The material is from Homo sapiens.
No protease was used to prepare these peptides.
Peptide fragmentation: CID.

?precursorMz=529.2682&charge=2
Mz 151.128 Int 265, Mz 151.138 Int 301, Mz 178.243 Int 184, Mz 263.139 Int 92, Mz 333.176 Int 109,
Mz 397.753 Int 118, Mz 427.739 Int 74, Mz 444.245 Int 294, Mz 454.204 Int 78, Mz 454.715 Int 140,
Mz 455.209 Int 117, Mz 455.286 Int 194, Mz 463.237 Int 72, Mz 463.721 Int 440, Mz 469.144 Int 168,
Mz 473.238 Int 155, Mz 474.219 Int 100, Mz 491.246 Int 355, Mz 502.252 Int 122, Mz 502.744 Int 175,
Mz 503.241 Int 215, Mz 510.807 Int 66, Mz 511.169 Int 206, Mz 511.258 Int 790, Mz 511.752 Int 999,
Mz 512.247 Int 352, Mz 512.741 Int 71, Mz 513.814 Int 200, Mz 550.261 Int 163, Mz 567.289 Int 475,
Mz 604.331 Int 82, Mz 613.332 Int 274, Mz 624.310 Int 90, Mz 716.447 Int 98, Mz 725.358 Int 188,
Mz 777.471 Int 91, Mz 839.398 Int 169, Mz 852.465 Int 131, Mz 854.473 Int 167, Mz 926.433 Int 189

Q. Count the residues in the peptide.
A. The peptide has 10 residues.

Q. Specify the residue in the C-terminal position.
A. L/I, leucine or isoleucine.

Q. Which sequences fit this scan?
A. QPNNLGTNSL
Probability: 99%

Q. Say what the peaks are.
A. 333.176 (y3 +NSL), 491.246 (y5 +GT), 604.331 (y6 +L), 454.204 (b4), 567.289 (b5 +L), 624.310 (b6 +G), 725.358 (b7 +T), 839.398 (b8 +N), 926.433 (b9 +S), 473.238 (y5-H2O), 474.219 (y5-NH3), 550.261 (b5-NH3)